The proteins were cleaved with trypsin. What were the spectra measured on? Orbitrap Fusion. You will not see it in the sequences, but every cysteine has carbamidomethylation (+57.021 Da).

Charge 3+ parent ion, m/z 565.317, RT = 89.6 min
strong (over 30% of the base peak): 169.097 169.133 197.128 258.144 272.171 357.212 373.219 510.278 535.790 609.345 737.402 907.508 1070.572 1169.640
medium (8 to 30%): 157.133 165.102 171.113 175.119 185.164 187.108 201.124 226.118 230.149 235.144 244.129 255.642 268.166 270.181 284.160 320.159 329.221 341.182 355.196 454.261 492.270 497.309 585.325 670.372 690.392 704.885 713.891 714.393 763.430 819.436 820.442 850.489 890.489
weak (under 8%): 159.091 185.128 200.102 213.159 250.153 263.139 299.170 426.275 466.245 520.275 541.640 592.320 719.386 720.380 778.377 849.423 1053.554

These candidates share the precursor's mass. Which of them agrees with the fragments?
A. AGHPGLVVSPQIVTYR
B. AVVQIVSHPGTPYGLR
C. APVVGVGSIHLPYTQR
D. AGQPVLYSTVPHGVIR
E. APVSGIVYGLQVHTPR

E.

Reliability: 0.99
Marked peaks:
ion	m/z
y1 +R	175.119
y2 +P	272.171
y3 +T	373.219
y4 +H	510.278
y4++	255.642
y5 +V	609.345
y6 +Q	737.402
y7 +L	850.489
y8 +G	907.508
y8++	454.261
y9 +Y	1070.572
y9++	535.790
y10 +V	1169.640
y10++	585.325
y12++ +GI	670.372
y13++ +S	713.891
y14++ +V	763.430
y15+++ +P	541.640
b2 +AP	169.097
b3 +V	268.166
b4 +S	355.196
y4-H2O	492.270
y5-NH3	592.320
y6-NH3	720.380
y8-NH3	890.489
y9-NH3	1053.554
y13-H2O++	704.885
b3-H2O	250.153
int PV-CO	169.133
int GI	171.113
int IV-CO	185.164
int VS	187.108
int PV	197.128
int IV	213.159
int VSG-H2O	226.118
int VY-CO	235.144
int VSG	244.129
int SGI	258.144
int VY	263.139
int GIV	270.181
int PVS	284.160
int GLQ	299.170
int VYG	320.159
int PVSG	341.182
int VSGI	357.212
y13++ M+1	714.393